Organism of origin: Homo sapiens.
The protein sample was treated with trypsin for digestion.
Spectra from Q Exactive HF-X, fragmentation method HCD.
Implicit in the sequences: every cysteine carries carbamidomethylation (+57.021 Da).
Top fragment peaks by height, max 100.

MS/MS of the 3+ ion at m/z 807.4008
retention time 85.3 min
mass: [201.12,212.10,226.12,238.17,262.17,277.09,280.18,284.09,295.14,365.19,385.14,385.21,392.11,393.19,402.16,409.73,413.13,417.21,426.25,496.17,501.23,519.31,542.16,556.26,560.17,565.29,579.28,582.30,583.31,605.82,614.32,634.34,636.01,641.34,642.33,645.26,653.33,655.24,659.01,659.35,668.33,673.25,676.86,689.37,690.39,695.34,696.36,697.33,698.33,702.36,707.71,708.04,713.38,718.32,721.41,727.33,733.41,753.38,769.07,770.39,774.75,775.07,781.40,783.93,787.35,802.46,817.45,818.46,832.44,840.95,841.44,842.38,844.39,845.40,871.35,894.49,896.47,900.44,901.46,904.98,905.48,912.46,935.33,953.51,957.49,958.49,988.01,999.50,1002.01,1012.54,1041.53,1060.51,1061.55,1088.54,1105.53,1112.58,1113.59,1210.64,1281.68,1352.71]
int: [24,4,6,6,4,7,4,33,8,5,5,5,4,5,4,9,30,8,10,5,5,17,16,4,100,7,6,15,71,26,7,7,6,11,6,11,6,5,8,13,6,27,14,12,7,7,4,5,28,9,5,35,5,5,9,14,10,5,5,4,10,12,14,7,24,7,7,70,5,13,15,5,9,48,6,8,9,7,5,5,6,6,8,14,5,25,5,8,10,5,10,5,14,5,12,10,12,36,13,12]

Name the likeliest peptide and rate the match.
  SLFS[+79.9663]PQNTLAAPTGHPPTSGVEK[+4.0251], probability 99%

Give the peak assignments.
b2 201.12
y2-H2O 262.17
y2 280.18
int PTGH 393.19
y8^2+ 409.73
b4-H3PO4 417.21
y12^2+ 605.82
y13^2+ 641.34
b6-H3PO4 642.33
y14^2+ 676.86
y7 721.41
y15^2+ 733.41
p-H3PO4^3+ 774.75
y16^2+ 783.93
y8 818.46
y17-NH3^2+ 832.44
y17^2+ 840.95
y18-NH3^2+ 896.47
y18^2+ 904.98
y18^2+ isotope 905.48
y19^2+ 953.51
y20-H3PO4^2+ 988.01
y10 1012.54
b10-H3PO4 1041.53
y21-H3PO4^2+ 1061.55
b11-H3PO4 1112.58
y11 1113.59
y12 1210.64
y13 1281.68
y14 1352.71

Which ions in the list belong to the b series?
b2.

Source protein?
Regulation of nuclear pre-mRNA domain-containing protein 2 (RPRD2, Q5VT52), residues 973 to 995.

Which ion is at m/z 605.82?
The ion at m/z 605.82 is y12^2+, corresponding to the last 12 residues (PTGHPPTSGVEK), charge 2+.